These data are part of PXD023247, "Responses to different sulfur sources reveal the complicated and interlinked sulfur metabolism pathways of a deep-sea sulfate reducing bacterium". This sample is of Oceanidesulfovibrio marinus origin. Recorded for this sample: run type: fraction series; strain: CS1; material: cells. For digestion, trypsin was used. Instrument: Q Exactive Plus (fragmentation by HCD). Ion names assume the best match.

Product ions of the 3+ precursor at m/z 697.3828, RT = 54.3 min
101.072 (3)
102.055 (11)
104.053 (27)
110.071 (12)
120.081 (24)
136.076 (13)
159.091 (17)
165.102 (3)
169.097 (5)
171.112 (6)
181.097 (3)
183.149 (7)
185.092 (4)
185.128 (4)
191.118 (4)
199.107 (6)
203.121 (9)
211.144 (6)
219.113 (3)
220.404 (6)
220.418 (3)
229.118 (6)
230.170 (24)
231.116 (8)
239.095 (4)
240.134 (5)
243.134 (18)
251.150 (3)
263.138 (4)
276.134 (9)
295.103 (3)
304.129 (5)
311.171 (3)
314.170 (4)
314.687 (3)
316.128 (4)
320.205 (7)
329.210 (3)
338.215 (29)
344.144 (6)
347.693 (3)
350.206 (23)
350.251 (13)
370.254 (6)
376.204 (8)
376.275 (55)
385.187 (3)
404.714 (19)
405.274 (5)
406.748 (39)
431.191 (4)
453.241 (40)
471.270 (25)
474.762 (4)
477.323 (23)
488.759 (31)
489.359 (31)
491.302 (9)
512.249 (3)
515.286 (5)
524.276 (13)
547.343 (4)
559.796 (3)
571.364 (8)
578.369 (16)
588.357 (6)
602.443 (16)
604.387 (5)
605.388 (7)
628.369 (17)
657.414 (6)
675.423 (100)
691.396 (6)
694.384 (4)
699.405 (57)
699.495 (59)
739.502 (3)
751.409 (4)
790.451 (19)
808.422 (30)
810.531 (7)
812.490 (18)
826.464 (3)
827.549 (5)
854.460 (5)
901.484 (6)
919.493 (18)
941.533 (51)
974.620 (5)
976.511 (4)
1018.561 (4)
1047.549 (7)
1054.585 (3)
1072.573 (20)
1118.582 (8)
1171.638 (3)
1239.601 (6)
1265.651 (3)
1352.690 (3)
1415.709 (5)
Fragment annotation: 376.275 [y1 +K(tmt)]; 477.323 [y2 +T]; 578.369 [y3 +T]; 675.423 [y4 +P]; 338.215 [y4++]; 790.451 [y5 +D]; 919.493 [y6 +E]; 1018.561 [y7 +V]; 515.286 [b3 +(tmt)-GPM]; 628.369 [b4 +L]; 699.405 [b5 +A]; 812.490 [b6 +L]; 941.533 [b7 +E]; 1072.573 [b8 +M]; 1171.638 [b9 +V]; 1415.709 [b11 +ED]; 657.414 [y4-H2O]; 329.210 [y4-H2O++]; 901.484 [y6-H2O]; 314.170 [int(ALE)]; 344.144 [int(VED)]; 102.055 [Imm-E]; 104.053 [Imm-M]; 230.170 [intact tag]
Interpretation: (tmt)-GPMLALEMVEDPTTK(tmt)
Match confidence: very strong
Modified residues: a TMT 6/10/11-plex tag on the N-terminus and a TMT 6/10/11-plex tag on K15
Formula: C86[13C]8H158N18[15N]2O28S2
Error: +2.9 ppm
Share of listed intensity explained: 43%
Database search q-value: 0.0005
From protein: 4-aminobutyrate--2-oxoglutarate transaminase (gabT, A0A6P1ZDB3)
Order taken from the database: G1-M3
Another precursor seems to contribute: (tmt)-AFVM(ox)GGPAAAFQPLLK(tmt) (3+), giving 489.359 [y2]; 547.343 [b3]; 602.443 [y3]; 699.495 [y4]; 808.422 [b6]; 974.620 [y6]; 976.511 [b8]; 1047.549 [b9]; 1118.582 [b10]; 1265.651 [b11]